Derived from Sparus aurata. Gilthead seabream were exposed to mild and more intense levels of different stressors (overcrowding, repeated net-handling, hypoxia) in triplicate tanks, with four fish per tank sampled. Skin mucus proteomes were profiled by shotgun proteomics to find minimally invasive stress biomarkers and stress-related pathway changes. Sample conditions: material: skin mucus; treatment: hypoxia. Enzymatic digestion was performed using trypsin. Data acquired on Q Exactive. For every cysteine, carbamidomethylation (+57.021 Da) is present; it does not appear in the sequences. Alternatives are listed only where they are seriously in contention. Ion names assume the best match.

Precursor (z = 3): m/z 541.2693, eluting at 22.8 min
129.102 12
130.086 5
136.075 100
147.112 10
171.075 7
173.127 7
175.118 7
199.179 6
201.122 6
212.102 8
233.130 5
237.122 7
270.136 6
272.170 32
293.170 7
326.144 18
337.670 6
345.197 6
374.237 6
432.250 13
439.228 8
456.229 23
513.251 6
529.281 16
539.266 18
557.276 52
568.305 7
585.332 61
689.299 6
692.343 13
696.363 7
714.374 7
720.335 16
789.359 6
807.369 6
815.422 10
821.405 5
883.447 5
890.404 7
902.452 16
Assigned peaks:
mz,ion
147.112,y1 +K
374.237,y3 +NL
585.332,y5 +PN
293.170,y5²⁺
714.374,y6 +E
815.422,y7 +T
902.452,y8 +S
456.229,b4
557.276,b5 +T
720.335,b6 +Y
807.369,b7 +S
129.102,y1-H2O
130.086,y1-NH3
568.305,y5-NH3
696.363,y6-H2O
539.266,b5-H2O
270.136,b5-H2O²⁺
789.359,b7-H2O
890.404,b8-H2O
529.281,a5
692.343,a6
212.102,int. PN
326.144,int. PNN
439.228,int. PNNL
136.075,imm. Y
What it could be:
  RNGQTYSTEPNNLK	confident, 99%
Mods: none
Error: +0.3 ppm
Matched intensity: 78%
Bond coverage: 8 of 13
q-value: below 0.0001